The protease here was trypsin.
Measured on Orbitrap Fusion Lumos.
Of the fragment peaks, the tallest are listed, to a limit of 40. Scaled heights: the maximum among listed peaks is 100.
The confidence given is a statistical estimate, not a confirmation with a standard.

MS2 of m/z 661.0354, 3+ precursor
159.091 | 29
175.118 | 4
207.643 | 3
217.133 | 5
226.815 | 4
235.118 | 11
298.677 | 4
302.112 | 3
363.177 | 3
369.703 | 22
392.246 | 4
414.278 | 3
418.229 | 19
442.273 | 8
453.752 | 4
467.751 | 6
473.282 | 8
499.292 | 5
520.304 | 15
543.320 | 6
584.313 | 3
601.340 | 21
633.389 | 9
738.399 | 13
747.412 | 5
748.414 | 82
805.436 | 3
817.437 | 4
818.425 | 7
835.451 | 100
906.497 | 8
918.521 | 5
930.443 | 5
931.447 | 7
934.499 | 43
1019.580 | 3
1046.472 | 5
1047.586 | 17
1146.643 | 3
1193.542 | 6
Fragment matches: 175.118: y1 | 473.282: y4 | 601.340: y5 | 738.399: y6 | 369.703: y6++ | 835.451: y7 | 418.229: y7++ | 392.246: b1 | 520.304: b2 | 633.389: b3 | 748.414: b4 | 934.499: b5 | 1047.586: b6 | 1146.643: b7 | 584.313: y5-NH3 | 818.425: y7-NH3 | 906.497: a5 | 1019.580: a6 | 235.118: internal-PH | 302.112: internal-DW | 363.177: internal-PHQ | 159.091: imm W
Putative peptide: [+304.2071]-SQLDWLVPHQANLR (prob. 0.99)
Error: -1.1 ppm
Explained intensity: 83%
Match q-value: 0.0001